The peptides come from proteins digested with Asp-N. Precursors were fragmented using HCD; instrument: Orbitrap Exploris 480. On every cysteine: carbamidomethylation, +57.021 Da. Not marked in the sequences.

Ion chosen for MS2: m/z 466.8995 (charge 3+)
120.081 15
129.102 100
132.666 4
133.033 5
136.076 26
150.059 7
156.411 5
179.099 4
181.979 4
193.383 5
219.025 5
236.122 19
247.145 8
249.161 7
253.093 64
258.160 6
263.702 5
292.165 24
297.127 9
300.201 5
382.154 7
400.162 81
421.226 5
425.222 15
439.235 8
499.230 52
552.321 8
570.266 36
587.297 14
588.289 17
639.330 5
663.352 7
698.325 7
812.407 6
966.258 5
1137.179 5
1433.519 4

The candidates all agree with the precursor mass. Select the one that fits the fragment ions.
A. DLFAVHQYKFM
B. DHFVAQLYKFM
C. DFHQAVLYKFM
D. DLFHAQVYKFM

B
b and y ions matched: 4 for A, 9 for B, 6 for C and 4 for D.

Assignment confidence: almost certain
Assigned peaks: [(120.08, "imm. F"), (136.08, "imm. Y"), (150.06, "y1"), (247.15, "int FV"), (253.09, "b2"), (292.17, "int YK"), (297.13, "y2"), (382.15, "b3-H2O"), (400.16, "b3"), (425.22, "y3"), (439.24, "int YKF"), (499.23, "b4"), (552.32, "int LYKF"), (570.27, "b5"), (588.29, "y4"), (698.33, "b6"), (812.41, "y6-NH3")]